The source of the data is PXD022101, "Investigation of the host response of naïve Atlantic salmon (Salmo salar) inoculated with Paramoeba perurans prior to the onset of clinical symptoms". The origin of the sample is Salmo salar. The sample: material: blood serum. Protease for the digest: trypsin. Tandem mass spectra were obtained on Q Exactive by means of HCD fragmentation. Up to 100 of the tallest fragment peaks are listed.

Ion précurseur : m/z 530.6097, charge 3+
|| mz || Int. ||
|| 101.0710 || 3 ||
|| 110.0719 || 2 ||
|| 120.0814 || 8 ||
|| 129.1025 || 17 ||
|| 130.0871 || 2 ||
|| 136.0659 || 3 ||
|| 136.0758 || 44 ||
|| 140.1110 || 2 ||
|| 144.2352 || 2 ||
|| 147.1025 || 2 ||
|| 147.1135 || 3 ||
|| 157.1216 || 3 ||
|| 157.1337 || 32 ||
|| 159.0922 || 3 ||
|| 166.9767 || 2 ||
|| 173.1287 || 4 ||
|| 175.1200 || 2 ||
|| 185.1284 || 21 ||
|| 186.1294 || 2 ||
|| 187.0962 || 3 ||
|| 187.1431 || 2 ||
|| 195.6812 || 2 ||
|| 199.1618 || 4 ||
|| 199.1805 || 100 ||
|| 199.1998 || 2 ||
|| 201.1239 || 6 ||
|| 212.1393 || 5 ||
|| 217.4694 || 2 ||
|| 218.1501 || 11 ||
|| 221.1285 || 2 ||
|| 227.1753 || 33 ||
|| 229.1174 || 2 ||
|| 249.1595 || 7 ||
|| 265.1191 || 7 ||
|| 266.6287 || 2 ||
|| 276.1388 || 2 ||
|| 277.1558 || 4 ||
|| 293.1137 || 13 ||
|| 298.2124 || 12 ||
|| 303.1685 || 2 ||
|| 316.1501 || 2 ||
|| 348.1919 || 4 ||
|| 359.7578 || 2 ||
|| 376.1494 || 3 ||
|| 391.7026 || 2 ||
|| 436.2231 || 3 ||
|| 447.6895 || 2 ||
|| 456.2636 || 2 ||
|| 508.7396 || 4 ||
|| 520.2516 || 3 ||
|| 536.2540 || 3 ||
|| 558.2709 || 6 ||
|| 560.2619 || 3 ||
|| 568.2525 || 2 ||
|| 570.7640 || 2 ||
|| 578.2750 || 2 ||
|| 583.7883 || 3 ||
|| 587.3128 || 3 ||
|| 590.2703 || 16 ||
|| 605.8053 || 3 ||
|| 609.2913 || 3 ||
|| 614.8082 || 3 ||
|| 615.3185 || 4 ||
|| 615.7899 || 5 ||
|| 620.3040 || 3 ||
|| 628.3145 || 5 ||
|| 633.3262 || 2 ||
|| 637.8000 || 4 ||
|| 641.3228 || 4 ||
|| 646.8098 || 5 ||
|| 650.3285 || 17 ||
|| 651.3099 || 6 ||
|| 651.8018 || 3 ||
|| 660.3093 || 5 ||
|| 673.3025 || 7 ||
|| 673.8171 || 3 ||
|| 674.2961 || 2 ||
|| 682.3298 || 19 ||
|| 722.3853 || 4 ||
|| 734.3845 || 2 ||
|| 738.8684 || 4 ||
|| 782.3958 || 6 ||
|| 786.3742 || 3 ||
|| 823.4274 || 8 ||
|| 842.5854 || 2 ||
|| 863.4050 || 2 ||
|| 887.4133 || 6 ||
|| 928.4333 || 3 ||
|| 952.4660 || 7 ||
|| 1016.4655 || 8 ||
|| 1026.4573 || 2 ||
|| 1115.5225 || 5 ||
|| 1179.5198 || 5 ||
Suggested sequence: no peptide assigned